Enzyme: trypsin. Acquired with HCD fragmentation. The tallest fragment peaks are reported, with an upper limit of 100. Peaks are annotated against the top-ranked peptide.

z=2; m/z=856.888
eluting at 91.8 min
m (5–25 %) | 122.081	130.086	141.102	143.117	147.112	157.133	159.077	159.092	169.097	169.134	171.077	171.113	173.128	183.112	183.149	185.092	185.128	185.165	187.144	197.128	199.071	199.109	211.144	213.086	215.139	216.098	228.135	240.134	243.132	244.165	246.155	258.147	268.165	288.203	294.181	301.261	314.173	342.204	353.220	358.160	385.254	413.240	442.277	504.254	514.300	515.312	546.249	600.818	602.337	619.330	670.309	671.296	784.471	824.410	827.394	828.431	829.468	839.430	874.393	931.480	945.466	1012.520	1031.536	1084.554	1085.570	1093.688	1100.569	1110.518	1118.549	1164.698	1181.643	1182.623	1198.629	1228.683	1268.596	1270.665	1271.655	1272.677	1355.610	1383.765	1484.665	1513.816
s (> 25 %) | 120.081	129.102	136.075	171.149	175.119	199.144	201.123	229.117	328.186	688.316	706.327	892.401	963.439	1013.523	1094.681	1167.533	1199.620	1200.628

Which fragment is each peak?
  120.081 imm(F)
  159.092 imm(W)
  175.119 y1+
  201.123 a2+
  229.117 b2+
  246.155 y2+
  358.160 b3+
  504.254 y5+
  546.249 b5+
  688.316 y6-H2O+
  706.327 y6+
  874.393 y7-H2O+
  892.401 y7+
  963.439 y8+
  1110.518 y9+
  1167.533 y10+
  1268.596 y11+
  1355.610 y12+
  1484.665 y13+

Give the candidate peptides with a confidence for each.
DIESTGFAWW(ox)SGNAR
How sure: high

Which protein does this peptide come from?
Photosystem II CP43 reaction center protein (psbC, G9FIC1, Phaeocystis antarctica), residues 25 to 39 (shared; other genes: 1).

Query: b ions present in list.
b2, b3 and b5.